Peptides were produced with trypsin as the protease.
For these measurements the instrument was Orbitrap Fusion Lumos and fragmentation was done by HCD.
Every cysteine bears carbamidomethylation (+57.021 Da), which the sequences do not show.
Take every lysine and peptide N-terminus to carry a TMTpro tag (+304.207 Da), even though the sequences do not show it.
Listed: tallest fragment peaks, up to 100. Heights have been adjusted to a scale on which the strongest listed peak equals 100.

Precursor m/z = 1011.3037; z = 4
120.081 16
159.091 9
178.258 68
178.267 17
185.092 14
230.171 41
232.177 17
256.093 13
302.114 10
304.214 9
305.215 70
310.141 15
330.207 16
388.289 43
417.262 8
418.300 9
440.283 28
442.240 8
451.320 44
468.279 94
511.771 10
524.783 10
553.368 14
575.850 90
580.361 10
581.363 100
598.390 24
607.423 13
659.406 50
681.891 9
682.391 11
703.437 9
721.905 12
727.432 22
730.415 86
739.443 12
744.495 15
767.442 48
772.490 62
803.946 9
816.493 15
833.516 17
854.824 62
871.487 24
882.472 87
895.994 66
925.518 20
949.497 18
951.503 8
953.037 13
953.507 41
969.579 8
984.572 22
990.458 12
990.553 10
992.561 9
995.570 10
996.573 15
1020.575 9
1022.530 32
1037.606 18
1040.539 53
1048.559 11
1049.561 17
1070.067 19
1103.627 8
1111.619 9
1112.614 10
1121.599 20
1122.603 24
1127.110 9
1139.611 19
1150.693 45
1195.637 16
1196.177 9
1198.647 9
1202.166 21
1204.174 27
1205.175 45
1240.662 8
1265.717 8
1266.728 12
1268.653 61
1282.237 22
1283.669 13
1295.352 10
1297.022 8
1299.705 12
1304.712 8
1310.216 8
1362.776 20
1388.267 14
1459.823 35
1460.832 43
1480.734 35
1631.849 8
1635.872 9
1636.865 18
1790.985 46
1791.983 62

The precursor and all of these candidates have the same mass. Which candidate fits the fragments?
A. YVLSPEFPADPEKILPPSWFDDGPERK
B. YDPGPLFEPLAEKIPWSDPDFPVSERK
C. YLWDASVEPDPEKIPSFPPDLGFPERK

YLWDASVEPDPEKIPSFPPDLGFPERK, labeled C. Matched b and y fragment ions: 9 for A, 6 for B and 28 for C.

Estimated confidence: secure
Fragment matches:
451.320,y1
607.423,y2
304.214,y2(2+)
833.516,y4
417.262,y4(2+)
1037.606,y6
1150.693,y7
575.850,y7(2+)
1265.717,y8
1362.776,y9
681.891,y9(2+)
1459.823,y10
730.415,y10(2+)
803.946,y11(2+)
1790.985,y13
895.994,y13(2+)
854.824,y17(3+)
925.518,y19(3+)
468.279,b1
581.363,b2
767.442,b3
882.472,b4
953.507,b5
1040.539,b6
1139.611,b7
1268.653,b8
1480.734,b10
1070.067,b13(2+)
816.493,y4-NH3
1020.575,y6-NH3
721.905,y10-NH3(2+)
1022.530,b6-H2O
1121.599,b7-H2O
1283.669,b17-NH3(2+)
440.283,a1
553.368,a2
739.443,a3
1111.619,a7
1240.662,a8
185.092,int. PS
302.114,int. WD
310.141,int. PDP
659.406,int. PEK
772.490,int. PEKI
871.487,int. PDPEK
984.572,int. PDPEKI
120.081,immonium F
159.091,immonium W
305.215,tag ion
682.391,y9(2+) 13C
1112.614,a7 13C
1122.603,b7-H2O 13C
1266.728,y8 13C
1460.832,y10 13C
1791.983,y13 13C
Likely also present: IEGGSSNVFSM(ox)FEQTQIQEFK/3 at m/z 1010.85, with y2 598.390, y3 727.432, b7 949.497, b8 1048.559, b9 1195.637